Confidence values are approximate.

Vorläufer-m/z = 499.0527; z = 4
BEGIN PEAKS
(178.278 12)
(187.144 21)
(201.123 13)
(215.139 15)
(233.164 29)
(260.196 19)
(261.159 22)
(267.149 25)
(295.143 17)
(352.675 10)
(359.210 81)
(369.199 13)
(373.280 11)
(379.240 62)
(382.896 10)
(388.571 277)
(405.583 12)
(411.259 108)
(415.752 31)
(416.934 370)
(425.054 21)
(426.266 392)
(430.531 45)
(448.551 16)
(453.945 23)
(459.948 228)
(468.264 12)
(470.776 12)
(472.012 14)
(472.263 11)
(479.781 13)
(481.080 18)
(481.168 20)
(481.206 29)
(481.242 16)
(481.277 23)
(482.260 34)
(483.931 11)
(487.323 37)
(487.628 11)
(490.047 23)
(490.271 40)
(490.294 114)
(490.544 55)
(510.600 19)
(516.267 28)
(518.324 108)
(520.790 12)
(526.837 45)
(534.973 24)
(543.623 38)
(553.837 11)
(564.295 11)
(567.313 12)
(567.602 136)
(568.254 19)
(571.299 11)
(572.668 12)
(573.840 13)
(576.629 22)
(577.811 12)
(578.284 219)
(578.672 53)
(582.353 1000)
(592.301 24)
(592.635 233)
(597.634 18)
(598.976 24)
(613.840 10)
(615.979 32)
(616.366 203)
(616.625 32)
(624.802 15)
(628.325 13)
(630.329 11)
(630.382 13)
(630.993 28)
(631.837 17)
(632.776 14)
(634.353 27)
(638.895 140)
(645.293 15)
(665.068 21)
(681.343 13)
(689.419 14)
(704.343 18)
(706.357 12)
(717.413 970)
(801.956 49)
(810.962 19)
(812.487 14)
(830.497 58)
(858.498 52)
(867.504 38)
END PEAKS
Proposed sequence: LLGRRPTLQQITENLIK
Confidence: 0.90
Lower-ranked matches: -
Molecular formula: C88H157N27O25
Intensity explained: 62%
Cleavages seen: 7 of 16
Source protein: BMP/retinoic acid-inducible neural-specific protein 3 (Brinp3, Q499E0)
Species: Mus musculus
Labelled peaks: 582.35 b10 2+, 717.41 y6, 426.27 b11 3+, 388.57 b10 3+, 459.95 b12 3+, 616.37 y5, 638.90 b11 2+, 518.32 b9 2+, 359.21 y6 2+, 830.50 y7, 578.67 b15 3+, 858.50 b15-H2O 2+, 801.96 b14-H2O 2+, 867.50 b15 2+, 487.32 y4, 415.75 y7 2+, 665.07 p 3+, 187.14 y3 2+, 810.96 b14 2+, 260.20 y2, 215.14 TL internal, 812.49 y7-H2O, 689.42 b12 2+, 630.38 b11-NH3 2+, 573.84 b10-NH3 2+, 479.78 y8 2+, 470.78 y8-H2O 2+, 373.28 y3

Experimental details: Sample species: Mus musculus. Recorded for this sample: material: hippocampal synaptosomes; treatment: DSSO cross-linking. The protein sample was treated with trypsin for digestion. The peptide ions were fragmented by CID; the mass spectrometer was LTQ Orbitrap.